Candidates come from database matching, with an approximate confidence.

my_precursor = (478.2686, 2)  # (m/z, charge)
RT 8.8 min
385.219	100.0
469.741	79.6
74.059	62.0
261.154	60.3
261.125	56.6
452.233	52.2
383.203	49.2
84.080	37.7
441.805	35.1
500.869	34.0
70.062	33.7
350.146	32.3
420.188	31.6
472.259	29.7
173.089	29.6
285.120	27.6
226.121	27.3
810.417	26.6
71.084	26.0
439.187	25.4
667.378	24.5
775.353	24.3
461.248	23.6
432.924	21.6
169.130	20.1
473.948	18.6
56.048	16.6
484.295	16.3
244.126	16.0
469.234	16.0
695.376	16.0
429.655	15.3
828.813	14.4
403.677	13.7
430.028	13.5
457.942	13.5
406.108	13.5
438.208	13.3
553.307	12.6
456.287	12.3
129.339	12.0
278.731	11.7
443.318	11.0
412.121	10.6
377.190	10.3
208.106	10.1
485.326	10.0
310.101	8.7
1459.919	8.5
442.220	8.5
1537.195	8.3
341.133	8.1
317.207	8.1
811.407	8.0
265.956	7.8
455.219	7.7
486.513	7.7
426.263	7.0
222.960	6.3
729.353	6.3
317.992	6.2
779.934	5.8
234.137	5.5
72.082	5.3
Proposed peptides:
#1 RVEVPNNK	0.75
#2 anything else	0.25
Measured neutral mass: 954.523 Da
Matched peaks: y2 = 261.154; y4 = 472.259; b3 = 385.219; b4 = 484.295; b6 = 695.376; y2-17 = 244.126; y4-17 = 455.219; b4-17^2 = 234.137; Imm-P = 70.062; Imm-V = 72.082; Imm-K-17 = 84.080

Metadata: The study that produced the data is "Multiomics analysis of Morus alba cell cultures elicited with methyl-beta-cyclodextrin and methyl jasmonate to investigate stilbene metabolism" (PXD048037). Species of origin: Morus alba. Protein cleavage by trypsin. Acquisition: CID on 6550 iFunnel Q-TOF LC/MS.